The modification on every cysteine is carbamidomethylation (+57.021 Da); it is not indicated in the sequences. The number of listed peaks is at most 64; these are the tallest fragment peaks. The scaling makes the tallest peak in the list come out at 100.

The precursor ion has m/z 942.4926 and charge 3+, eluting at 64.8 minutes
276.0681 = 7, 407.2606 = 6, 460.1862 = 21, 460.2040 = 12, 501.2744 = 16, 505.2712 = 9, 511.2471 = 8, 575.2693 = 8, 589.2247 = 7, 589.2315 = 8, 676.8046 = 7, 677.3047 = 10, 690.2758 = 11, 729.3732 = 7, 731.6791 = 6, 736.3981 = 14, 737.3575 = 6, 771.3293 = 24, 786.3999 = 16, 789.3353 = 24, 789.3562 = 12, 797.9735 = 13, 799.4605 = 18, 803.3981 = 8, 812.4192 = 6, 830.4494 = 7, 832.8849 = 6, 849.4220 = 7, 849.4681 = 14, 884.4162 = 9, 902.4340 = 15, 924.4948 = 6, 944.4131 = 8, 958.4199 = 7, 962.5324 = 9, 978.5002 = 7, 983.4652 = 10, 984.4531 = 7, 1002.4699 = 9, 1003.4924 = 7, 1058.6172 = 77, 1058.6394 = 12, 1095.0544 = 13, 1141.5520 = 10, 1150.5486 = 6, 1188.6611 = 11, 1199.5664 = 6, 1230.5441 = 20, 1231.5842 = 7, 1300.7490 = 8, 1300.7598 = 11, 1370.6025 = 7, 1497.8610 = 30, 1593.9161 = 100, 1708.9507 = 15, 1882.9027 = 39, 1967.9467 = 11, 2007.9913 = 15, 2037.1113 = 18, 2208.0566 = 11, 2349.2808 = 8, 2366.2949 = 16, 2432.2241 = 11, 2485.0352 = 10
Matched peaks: y6 = 736.3981 | y7 = 849.4681 | y10 = 1188.6611 | y13 = 1497.8610 | y14(2+) = 797.9735 | y15 = 1708.9507 | y17(2+) = 962.5324 | y18 = 2037.1113 | y21 = 2366.2949 | b2 = 276.0681 | b4 = 460.1862 | b5 = 589.2315 | b6 = 690.2758 | b7 = 789.3353 | b8 = 902.4340 | b9 = 1003.4924 | b11 = 1231.5842 | y21-17 = 2349.2808 | b7-18 = 771.3293 | b8-18 = 884.4162 | internal LIN[Deamidated]Y = 505.2712
Call: DCLAETVITNNPPVIEPLIN[Deamidated]YTIPK, 90%
Modified residues: deamidation on N20
Formula: C127H205N29O41S
Error: -0.3 ppm
Intensity explained: 33%
Backbone bonds with an ion: 13 of 24
Protein: T9SS C-terminal target domain-containing protein (D1632_17435, A0A3M7L7U5)
Location: 405-429
Organism: Chryseobacterium nematophagum
Precursor neutral mass: 2824.456 Da

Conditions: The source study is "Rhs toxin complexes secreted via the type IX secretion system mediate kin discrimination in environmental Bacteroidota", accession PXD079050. Sample source (organism): Chryseobacterium nematophagum. Experimental condition: material: culture supernatant (secreted proteins); genotype: wild type; time: overnight culture; extract: TCA precipitation. Peptides were generated by digestion with trypsin. Instrument = timsTOF HT.